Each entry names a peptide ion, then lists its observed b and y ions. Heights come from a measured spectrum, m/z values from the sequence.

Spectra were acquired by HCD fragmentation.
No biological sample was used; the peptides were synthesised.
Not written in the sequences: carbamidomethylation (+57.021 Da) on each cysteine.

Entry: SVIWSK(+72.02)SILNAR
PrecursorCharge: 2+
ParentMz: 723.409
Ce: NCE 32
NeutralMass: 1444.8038
ions:
- {mz: 175.119, intensity: 450, ann: "y1"}
- {mz: 246.156, intensity: 93, ann: "y2"}
- {mz: 300.192, intensity: 999, ann: "b3"}
- {mz: 360.199, intensity: 355, ann: "y3"}
- {mz: 387.213, intensity: 230, ann: "b6++"}
- {mz: 473.283, intensity: 191, ann: "y4"}
- {mz: 486.271, intensity: 64, ann: "b4"}
- {mz: 573.303, intensity: 300, ann: "b5"}
- {mz: 573.817, intensity: 115, ann: "y9++"}
- {mz: 586.367, intensity: 422, ann: "y5"}
- {mz: 673.399, intensity: 746, ann: "y6"}
- {mz: 860.451, intensity: 44, ann: "b7"}
- {mz: 873.515, intensity: 599, ann: "y7"}
- {mz: 960.547, intensity: 953, ann: "y8"}
- {mz: 1146.627, intensity: 768, ann: "y9"}

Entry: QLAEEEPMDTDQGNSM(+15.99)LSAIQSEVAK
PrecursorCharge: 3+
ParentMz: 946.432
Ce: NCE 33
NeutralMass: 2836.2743
ions:
- {mz: 147.113, intensity: 233, ann: "y1"}
- {mz: 218.150, intensity: 254, ann: "y2"}
- {mz: 242.150, intensity: 374, ann: "b2"}
- {mz: 313.187, intensity: 257, ann: "b3"}
- {mz: 317.218, intensity: 141, ann: "y3"}
- {mz: 442.230, intensity: 266, ann: "b4"}
- {mz: 533.293, intensity: 400, ann: "y5"}
- {mz: 661.352, intensity: 469, ann: "y6"}
- {mz: 700.315, intensity: 312, ann: "b6"}
- {mz: 774.436, intensity: 493, ann: "y7"}
- {mz: 845.473, intensity: 481, ann: "y8"}
- {mz: 932.505, intensity: 999, ann: "y9"}
- {mz: 1045.589, intensity: 490, ann: "y10"}
- {mz: 1192.624, intensity: 94, ann: "y11"}
- {mz: 1279.656, intensity: 110, ann: "y12"}
- {mz: 1450.721, intensity: 144, ann: "y14"}

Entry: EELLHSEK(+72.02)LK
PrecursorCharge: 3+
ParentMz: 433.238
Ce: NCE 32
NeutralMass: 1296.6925
ions:
- {mz: 147.113, intensity: 350, ann: "y1"}
- {mz: 259.092, intensity: 32, ann: "b2"}
- {mz: 260.197, intensity: 73, ann: "y2"}
- {mz: 295.181, intensity: 59, ann: "y4++"}
- {mz: 311.663, intensity: 31, ann: "b5++"}
- {mz: 355.179, intensity: 11, ann: "b6++"}
- {mz: 407.227, intensity: 999, ann: "y6++"}
- {mz: 460.313, intensity: 134, ann: "y3"}
- {mz: 463.769, intensity: 619, ann: "y7++"}
- {mz: 520.311, intensity: 378, ann: "y8++"}
- {mz: 584.832, intensity: 81, ann: "y9++"}
- {mz: 589.356, intensity: 76, ann: "y4"}
- {mz: 676.388, intensity: 467, ann: "y5"}
- {mz: 709.352, intensity: 55, ann: "b6"}
- {mz: 813.446, intensity: 226, ann: "y6"}
- {mz: 926.531, intensity: 25, ann: "y7"}

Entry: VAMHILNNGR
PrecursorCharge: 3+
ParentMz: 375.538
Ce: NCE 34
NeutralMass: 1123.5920
ions:
- {mz: 171.113, intensity: 54, ann: "b2"}
- {mz: 175.119, intensity: 524, ann: "y1"}
- {mz: 232.140, intensity: 66, ann: "y2"}
- {mz: 346.183, intensity: 103, ann: "y3"}
- {mz: 412.230, intensity: 224, ann: "y7++"}
- {mz: 439.212, intensity: 64, ann: "b4"}
- {mz: 460.226, intensity: 319, ann: "y4"}
- {mz: 477.751, intensity: 14, ann: "y8++"}
- {mz: 552.296, intensity: 24, ann: "b5"}
- {mz: 573.310, intensity: 999, ann: "y5"}
- {mz: 686.394, intensity: 813, ann: "y6"}
- {mz: 823.453, intensity: 192, ann: "y7"}
- {mz: 954.494, intensity: 11, ann: "y8"}

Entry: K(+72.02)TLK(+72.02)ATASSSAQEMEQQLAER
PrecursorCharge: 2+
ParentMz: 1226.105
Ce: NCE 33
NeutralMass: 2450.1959
ions:
- {mz: 175.119, intensity: 494, ann: "y1"}
- {mz: 302.171, intensity: 506, ann: "b2"}
- {mz: 304.162, intensity: 142, ann: "y2"}
- {mz: 375.199, intensity: 257, ann: "y3"}
- {mz: 415.255, intensity: 949, ann: "b3"}
- {mz: 488.283, intensity: 149, ann: "y4"}
- {mz: 615.371, intensity: 226, ann: "b4"}
- {mz: 744.400, intensity: 379, ann: "y6"}
- {mz: 787.456, intensity: 175, ann: "b6"}
- {mz: 873.442, intensity: 155, ann: "y7"}
- {mz: 1004.483, intensity: 400, ann: "y8"}
- {mz: 1133.526, intensity: 318, ann: "y9"}
- {mz: 1261.584, intensity: 264, ann: "y10"}
- {mz: 1332.621, intensity: 210, ann: "y11"}
- {mz: 1419.653, intensity: 459, ann: "y12"}
- {mz: 1506.685, intensity: 519, ann: "y13"}
- {mz: 1593.717, intensity: 999, ann: "y14"}
- {mz: 1664.754, intensity: 669, ann: "y15"}
- {mz: 1765.802, intensity: 513, ann: "y16"}
- {mz: 1836.839, intensity: 675, ann: "y17"}

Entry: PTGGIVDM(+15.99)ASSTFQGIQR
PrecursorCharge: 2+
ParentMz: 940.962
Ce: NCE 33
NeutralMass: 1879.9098
ions:
- {mz: 175.119, intensity: 238, ann: "y1"}
- {mz: 199.108, intensity: 239, ann: "b2"}
- {mz: 256.129, intensity: 142, ann: "b3"}
- {mz: 303.178, intensity: 166, ann: "y2"}
- {mz: 313.151, intensity: 999, ann: "b4"}
- {mz: 416.262, intensity: 33, ann: "y3"}
- {mz: 426.235, intensity: 747, ann: "b5"}
- {mz: 473.283, intensity: 351, ann: "y4"}
- {mz: 525.303, intensity: 239, ann: "b6"}
- {mz: 601.342, intensity: 192, ann: "y5"}
- {mz: 640.330, intensity: 210, ann: "b7"}
- {mz: 748.410, intensity: 310, ann: "y6"}
- {mz: 787.365, intensity: 43, ann: "b8"}
- {mz: 849.458, intensity: 194, ann: "y7"}
- {mz: 892.436, intensity: 27, ann: "y17++"}
- {mz: 936.490, intensity: 462, ann: "y8"}
- {mz: 1023.522, intensity: 857, ann: "y9"}
- {mz: 1094.559, intensity: 710, ann: "y10"}
- {mz: 1241.594, intensity: 237, ann: "y11"}
- {mz: 1356.621, intensity: 466, ann: "y12"}
- {mz: 1455.690, intensity: 325, ann: "y13"}
- {mz: 1682.817, intensity: 65, ann: "y16"}